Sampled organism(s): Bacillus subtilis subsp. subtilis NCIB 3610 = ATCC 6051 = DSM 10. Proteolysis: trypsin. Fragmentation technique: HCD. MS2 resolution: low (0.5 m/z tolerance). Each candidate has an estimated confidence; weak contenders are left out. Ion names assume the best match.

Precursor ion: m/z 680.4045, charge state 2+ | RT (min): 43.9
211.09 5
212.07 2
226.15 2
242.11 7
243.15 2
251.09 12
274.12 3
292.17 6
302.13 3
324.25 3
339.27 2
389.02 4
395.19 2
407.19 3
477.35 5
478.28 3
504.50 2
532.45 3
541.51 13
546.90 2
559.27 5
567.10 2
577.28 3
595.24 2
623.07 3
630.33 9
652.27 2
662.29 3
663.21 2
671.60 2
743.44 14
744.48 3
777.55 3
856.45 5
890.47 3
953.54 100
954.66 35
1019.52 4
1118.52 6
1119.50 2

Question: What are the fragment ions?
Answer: 559.27 -> y5 | 630.33 -> y6 +A | 743.44 -> y7 +L | 856.45 -> y8 +I | 953.54 -> y9 +P | 477.35 -> y9++ | 541.51 -> y10++ +K | 407.19 -> b3 +DYK | 389.02 -> b3-H2O | 251.09 -> a2 | 744.48 -> y7 isotope | 954.66 -> y9 isotope

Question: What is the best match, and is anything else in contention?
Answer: DYKPILATVIAR (confidence 0.99)

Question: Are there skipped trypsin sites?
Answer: It has none.

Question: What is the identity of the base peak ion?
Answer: mz=953.54; ion=y9; description=the last 9 residues (PILATVIAR), charge 1+